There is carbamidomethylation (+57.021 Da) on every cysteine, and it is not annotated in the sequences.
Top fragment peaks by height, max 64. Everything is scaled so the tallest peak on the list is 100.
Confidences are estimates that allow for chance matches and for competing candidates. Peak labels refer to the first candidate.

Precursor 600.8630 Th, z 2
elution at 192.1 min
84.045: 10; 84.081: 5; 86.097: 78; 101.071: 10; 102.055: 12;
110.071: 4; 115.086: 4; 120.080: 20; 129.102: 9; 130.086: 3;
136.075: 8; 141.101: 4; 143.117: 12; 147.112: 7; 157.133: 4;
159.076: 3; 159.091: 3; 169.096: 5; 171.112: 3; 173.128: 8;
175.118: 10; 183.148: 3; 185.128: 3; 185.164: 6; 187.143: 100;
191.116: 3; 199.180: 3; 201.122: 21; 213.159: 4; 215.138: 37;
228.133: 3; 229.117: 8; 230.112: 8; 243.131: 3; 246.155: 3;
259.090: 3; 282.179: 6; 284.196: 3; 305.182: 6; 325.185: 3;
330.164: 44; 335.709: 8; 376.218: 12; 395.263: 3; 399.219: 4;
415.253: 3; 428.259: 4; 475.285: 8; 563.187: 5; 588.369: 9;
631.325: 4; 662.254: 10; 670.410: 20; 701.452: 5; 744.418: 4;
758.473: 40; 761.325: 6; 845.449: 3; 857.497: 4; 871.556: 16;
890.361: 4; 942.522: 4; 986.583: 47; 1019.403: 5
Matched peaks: y1 (147.112); y3 (305.182); y4 (376.218); y5 (475.285); y6 (588.369); y7 (701.452); y8 (758.473); y9 (871.556); y10 (986.583); b2 (215.138); b3 (330.164); y1-18 (129.102); y1-17 (130.086); a2 (187.143); IG-28 internal (143.117); GT internal (159.076); IG internal (171.112); LV-28 internal (185.164); LD-28 internal (201.122); LV internal (213.159); VAG internal (228.133); LD internal (229.117); AGT internal (230.112); IGL internal (284.196); LDIG internal (399.219); immonium K-17 (84.081); immonium L/I (86.097)
Sequence: TLDIGLLVAGTK
Posterior probability: 0.99
PTMs: none | Elemental formula: C54H97N13O17 | Monoisotopic mass: 1199.7125 Da | Precursor mass error: -0.9 ppm | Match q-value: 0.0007 | Measured neutral mass: 1199.711 Da | Residues the ladder does not order: T1-L2, G10-T11

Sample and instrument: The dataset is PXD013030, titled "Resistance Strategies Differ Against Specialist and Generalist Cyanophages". The study examines how naturally resistant marine Synechococcus cyanobacteria resist infection by specialist and generalist cyanophages, and whether resistance acts outside the cell (blocking entry) or inside it (arrest during infection). Proteomics was run on cyanobacterial cultures infected with cyanophages, plus an uninfected culture. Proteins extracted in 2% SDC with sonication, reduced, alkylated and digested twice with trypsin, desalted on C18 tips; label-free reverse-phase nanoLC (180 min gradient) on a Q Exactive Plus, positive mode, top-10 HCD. Recorded for this sample: organism: Synechococcus; treatment: cyanophage infection. Proteins were proteolysed with trypsin. The fragments were produced by HCD.